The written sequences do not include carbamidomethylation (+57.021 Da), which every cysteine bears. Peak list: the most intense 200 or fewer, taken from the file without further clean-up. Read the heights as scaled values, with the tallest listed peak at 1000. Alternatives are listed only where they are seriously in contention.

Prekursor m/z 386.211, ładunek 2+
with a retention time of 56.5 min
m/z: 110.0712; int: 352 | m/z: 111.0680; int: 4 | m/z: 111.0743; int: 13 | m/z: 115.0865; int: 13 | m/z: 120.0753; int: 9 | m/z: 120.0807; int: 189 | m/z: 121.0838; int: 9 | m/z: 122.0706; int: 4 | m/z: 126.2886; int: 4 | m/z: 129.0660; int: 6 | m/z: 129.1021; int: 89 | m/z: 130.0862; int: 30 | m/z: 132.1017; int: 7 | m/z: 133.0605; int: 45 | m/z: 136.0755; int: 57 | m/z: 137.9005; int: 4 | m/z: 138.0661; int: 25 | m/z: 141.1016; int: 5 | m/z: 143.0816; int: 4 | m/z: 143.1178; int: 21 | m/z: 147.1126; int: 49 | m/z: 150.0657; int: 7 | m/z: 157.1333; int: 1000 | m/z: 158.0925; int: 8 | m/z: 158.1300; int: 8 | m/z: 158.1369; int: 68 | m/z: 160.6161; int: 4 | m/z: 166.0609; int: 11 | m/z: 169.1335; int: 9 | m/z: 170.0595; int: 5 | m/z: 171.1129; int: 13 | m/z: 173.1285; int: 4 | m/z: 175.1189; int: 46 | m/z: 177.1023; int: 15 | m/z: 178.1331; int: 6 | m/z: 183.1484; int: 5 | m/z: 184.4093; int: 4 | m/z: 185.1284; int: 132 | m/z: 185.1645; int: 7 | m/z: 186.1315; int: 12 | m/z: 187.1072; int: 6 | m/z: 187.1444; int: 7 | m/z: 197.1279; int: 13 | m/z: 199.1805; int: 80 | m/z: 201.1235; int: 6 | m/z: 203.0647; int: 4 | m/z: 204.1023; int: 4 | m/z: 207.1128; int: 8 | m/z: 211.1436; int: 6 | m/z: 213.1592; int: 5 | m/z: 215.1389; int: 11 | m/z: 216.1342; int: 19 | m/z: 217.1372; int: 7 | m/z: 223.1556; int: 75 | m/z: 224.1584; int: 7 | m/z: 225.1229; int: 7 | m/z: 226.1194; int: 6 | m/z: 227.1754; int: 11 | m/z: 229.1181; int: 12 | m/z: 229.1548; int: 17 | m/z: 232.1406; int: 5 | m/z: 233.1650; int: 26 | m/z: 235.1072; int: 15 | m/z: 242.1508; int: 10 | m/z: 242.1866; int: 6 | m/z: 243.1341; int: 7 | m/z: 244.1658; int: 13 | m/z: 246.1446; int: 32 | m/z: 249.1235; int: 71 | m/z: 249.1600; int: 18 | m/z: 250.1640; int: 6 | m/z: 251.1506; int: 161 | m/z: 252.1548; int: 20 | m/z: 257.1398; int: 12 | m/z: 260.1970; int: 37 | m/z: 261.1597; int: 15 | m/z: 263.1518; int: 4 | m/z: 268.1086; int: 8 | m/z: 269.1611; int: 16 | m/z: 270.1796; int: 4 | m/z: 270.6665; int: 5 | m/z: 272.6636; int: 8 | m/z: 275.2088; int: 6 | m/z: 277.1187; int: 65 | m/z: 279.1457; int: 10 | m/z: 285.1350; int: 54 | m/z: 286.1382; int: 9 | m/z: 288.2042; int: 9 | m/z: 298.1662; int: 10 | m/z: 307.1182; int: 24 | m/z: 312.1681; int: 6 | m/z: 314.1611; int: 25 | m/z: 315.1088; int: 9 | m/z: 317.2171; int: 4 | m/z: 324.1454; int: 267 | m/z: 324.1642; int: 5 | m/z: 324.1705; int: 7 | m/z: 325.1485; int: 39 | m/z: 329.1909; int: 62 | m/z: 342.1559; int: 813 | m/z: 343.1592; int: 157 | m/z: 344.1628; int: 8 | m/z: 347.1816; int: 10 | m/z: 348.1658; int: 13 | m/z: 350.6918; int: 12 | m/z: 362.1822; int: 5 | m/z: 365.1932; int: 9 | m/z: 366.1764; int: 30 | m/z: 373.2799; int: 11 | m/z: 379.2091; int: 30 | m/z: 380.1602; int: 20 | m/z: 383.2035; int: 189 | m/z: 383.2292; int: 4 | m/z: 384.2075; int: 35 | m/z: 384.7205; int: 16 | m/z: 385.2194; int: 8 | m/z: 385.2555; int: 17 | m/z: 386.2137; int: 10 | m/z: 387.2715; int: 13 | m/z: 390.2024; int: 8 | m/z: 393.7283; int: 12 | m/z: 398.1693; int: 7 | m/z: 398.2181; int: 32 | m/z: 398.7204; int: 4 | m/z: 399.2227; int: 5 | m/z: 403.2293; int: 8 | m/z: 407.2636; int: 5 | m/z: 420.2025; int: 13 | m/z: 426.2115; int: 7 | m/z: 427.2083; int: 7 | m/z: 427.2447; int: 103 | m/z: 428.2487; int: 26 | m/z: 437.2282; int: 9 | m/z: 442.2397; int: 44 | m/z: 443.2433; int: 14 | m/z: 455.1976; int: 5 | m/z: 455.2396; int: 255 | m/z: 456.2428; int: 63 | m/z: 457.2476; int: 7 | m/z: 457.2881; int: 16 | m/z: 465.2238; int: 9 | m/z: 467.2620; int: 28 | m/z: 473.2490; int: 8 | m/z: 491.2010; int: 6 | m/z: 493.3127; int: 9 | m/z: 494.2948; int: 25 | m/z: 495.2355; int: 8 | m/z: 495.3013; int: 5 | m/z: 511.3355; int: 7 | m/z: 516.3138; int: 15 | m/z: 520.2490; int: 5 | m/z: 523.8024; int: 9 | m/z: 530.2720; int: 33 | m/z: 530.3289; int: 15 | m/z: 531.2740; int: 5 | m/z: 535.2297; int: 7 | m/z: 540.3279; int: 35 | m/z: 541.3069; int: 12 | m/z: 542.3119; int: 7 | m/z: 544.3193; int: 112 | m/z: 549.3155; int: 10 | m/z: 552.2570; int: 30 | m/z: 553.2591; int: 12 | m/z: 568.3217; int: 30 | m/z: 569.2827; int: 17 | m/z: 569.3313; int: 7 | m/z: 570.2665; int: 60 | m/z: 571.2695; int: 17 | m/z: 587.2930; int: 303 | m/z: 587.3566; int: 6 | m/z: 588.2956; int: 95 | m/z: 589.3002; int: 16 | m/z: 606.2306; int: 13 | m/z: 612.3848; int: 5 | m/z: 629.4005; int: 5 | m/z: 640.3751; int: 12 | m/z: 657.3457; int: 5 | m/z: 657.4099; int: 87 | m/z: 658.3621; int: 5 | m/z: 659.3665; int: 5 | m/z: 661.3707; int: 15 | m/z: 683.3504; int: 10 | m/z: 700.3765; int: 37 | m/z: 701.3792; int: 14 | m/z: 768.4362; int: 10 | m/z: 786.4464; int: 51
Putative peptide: ALGFHLN
Confidence in the match: high, 99%
Mods: none
Formula: C36H54N10O9
Calculated mass: 770.4075 Da
Explained intensity: 64%
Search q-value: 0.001
Precursor neutral mass: 770.407 Da
Peptide ends: one end was not made by the enzyme
Order taken from the database: none
Fragment annotation: 110.07 (Imm-H), 111.07 (Imm-H isotope), 120.08 (Imm-F), 121.08 (Imm-F isotope), 133.06 (y1), 143.12 (LG-CO internal), 157.13 (a2), 158.14 (a2 isotope), 171.11 (LG internal), 185.13 (b2), 186.13 (b2 isotope), 223.16 (HL-CO internal), 224.16 (HL-CO internal isotope), 229.12 (y2-NH3), 242.15 (b3), 246.14 (y2), 251.15 (HL internal), 252.15 (HL internal isotope), 257.14 (FH-CO internal), 285.14 (FH internal), 286.14 (FH internal isotope), 342.16 (GFH internal), 343.16 (GFH internal isotope), 344.16 (GFH internal 2nd isotope), 350.69 (y6++), 365.19 (y3-H2O), 366.18 (y3-NH3), 383.20 (y3), 384.21 (y3 isotope), 386.21 (prec++), 398.22 (FHL internal), 399.22 (FHL internal isotope), 455.24 (LGFH internal), 456.24 (LGFH internal isotope), 457.25 (LGFH internal 2nd isotope), 530.27 (y4), 531.27 (y4 isotope), 570.27 (y5-NH3), 571.27 (y5-NH3 isotope), 587.29 (y5), 588.30 (y5 isotope), 589.30 (y5 2nd isotope), 683.35 (y6-NH3), 700.38 (y6), 701.38 (y6 isotope)

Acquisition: The protease used was trypsin. MS2 spectra: HCD, acquired on Orbitrap Exploris 480.